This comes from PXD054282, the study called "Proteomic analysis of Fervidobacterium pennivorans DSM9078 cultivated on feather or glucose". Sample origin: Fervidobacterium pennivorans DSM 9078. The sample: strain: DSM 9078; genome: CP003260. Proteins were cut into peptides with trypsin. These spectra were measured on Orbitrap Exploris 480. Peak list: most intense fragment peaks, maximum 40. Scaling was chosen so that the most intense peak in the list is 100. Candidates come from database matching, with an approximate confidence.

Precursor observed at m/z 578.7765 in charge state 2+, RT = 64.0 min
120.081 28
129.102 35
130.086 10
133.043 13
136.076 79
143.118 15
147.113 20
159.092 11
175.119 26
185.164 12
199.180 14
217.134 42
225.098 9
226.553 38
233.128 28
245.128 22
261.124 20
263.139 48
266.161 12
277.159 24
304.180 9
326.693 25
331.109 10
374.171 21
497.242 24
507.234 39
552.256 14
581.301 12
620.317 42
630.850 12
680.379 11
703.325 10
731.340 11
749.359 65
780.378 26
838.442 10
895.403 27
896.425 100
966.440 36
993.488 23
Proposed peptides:
  YPFELSGGMR, probability 0.99
Mods: none
Explained intensity: 55%
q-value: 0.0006
Organism: Fervidobacterium pennivorans
Measured neutral mass: 1155.538 Da
Order not shown by the fragments: S6-M9
Identified fragments:
896.425 y8
136.076 imm(Y)
749.359 y7
620.317 y6
217.134 PF-CO internal
507.234 y5
120.081 imm(F)
233.128 a2
175.119 y1
497.242 y9++
993.488 y9
245.128 PF internal
374.171 PFE internal
261.124 b2
731.340 y7-H2O